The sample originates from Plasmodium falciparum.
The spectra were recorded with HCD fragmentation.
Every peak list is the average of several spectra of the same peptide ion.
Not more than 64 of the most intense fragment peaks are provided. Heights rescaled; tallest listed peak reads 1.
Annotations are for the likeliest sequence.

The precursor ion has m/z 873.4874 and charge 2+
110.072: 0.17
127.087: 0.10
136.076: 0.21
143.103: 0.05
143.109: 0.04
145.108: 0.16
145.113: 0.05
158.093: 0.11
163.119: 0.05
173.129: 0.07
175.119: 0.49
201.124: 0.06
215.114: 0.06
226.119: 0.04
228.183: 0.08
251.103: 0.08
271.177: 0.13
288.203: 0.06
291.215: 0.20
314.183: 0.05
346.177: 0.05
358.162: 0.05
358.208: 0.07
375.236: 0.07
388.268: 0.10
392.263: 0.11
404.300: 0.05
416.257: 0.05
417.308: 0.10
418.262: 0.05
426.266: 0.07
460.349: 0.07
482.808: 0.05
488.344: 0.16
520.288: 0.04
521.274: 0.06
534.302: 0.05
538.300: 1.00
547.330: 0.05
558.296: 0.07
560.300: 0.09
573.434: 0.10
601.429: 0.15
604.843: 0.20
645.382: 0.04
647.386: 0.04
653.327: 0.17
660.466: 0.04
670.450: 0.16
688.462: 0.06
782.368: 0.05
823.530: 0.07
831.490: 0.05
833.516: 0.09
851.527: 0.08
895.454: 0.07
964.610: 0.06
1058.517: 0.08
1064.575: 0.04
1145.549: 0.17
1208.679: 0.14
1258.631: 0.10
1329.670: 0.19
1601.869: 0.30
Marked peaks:
- y(1) +R, 175.119
- y(2) +L, 288.203
- y(3) +S, 375.236
- y(4) +Y, 538.300
- y(5) +D, 653.327
- y(6) +E, 782.368
- y(7) +L, 895.454
- y(8) +Y, 1058.517
- y(9) +S, 1145.549
- y(10) +L, 1258.631
- y(11) +A, 1329.670
- b(1) +(itraq4)-K(itraq4), 417.308
- b(2) +A, 488.344
- b(3) +L, 601.429
- b(4) +S, 688.462
- b(5) +Y, 851.527
- b(6) +L, 964.610
- b(6) 2+, 482.808
- b(7) 2+ +E, 547.330
- b(8) +D, 1208.679
- b(8) 2+, 604.843
- y(1)-NH3, 158.093
- y(2)-NH3, 271.177
- y(3)-NH3, 358.208
- y(4)-H2O, 520.288
- y(4)-NH3, 521.274
- b(4)-H2O, 670.450
- b(5)-H2O, 833.516
- a(2), 460.349
- a(3), 573.434
- a(4), 660.466
- a(5), 823.530
- internal LS-CO, 173.129
- internal LS, 201.124
- internal SY, 251.103
- internal LED, 358.162
- Imm-Y, 136.076
- cleaved tag, 145.108
Ranking:
#1 (itraq4)-K(itraq4)ALSYLEDYSLR (near certain)
Elemental formula: C74[13C]6H128N18[15N]2O23 | Calculated monoisotopic mass: 1744.9603 Da | Matched intensity: 71% | Bonds covered: 11 of 11 | Organism: Plasmodium falciparum | Order taken from the database: none